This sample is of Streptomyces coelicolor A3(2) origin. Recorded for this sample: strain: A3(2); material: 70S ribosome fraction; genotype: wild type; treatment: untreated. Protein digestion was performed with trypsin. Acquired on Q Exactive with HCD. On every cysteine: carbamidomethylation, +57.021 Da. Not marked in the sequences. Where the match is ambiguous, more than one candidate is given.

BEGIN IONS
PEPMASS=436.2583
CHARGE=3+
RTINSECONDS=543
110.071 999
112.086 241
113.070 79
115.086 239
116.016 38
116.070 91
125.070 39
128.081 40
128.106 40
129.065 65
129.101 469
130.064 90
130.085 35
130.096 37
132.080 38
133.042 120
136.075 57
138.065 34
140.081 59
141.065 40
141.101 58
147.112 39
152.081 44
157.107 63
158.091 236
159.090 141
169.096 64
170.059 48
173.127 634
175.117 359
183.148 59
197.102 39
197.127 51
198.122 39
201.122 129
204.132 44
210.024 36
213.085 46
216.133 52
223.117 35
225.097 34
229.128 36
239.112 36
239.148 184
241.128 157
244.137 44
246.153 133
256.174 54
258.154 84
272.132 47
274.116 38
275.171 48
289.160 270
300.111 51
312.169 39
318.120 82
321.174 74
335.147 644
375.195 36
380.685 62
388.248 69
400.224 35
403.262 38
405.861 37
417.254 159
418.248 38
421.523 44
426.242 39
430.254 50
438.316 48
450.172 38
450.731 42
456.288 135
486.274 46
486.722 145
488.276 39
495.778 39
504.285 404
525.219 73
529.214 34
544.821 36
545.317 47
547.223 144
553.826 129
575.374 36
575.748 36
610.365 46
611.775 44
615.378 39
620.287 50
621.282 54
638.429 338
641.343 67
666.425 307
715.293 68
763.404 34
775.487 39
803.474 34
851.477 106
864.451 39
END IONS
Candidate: SLVRPLHSKGGR (99%)
PTMs: none; Formula: C56H99N21O15; Calculated monoisotopic mass: 1305.7630 Da; Protein's organism: Streptomyces coelicolor; Measured neutral mass: 1305.753 Da
Labelled peaks:
175.117,y1
289.160,y3
417.254,y4
504.285,y5
641.343,y6
321.174,y6^2
851.477,y8
426.242,y8^2
553.826,y10^2
610.365,y11^2
201.122,b2
456.288,b4
666.425,b6
803.474,b7
157.107,y1-H2O
158.091,y1-NH3
272.132,y3-NH3
400.224,y4-NH3
486.274,y5-H2O
312.169,y6-H2O^2
495.778,y9-NH3^2
544.821,y10-H2O^2
545.317,y10-NH3^2
173.127,a2
638.429,a6
775.487,a7
430.254,prec-H2O^3
197.102,internal HS-CO
198.122,internal SK-H2O
216.133,internal SK
225.097,internal HS
256.174,internal VR
110.071,imm(H)
112.086,imm(R-NH3)